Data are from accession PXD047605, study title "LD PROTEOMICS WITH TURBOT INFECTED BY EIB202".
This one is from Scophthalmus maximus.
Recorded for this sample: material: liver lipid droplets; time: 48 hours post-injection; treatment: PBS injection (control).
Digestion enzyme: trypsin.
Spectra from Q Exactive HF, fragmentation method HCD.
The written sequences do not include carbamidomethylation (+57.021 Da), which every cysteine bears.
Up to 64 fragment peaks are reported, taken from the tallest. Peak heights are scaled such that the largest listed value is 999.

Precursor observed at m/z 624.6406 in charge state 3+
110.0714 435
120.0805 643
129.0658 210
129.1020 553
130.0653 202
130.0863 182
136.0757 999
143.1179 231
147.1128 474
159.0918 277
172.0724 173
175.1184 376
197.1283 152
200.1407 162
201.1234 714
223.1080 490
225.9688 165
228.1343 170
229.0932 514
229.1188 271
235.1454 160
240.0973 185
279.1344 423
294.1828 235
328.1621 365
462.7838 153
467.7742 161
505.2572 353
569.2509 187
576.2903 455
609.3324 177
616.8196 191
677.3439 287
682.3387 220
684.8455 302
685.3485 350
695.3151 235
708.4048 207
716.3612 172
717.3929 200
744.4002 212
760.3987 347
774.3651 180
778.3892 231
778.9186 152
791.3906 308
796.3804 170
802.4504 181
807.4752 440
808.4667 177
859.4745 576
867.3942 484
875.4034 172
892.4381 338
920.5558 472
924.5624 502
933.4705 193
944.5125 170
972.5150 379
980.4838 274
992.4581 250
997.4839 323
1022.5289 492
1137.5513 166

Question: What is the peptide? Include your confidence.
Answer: HLEWETALTNTAGCLR - 99%

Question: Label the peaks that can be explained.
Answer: H immonium = 110.0714; W immonium = 159.0918; y1 = 175.1184; y4 = 505.2572; y5 = 576.2903; y6 = 677.3439; b5 = 695.3151; y7-NH3 = 774.3651; y7 = 791.3906; b7 = 867.3942; y8-NH3 = 875.4034; y8 = 892.4381; b8 = 980.4838

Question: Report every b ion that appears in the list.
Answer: b5, b7 and b8.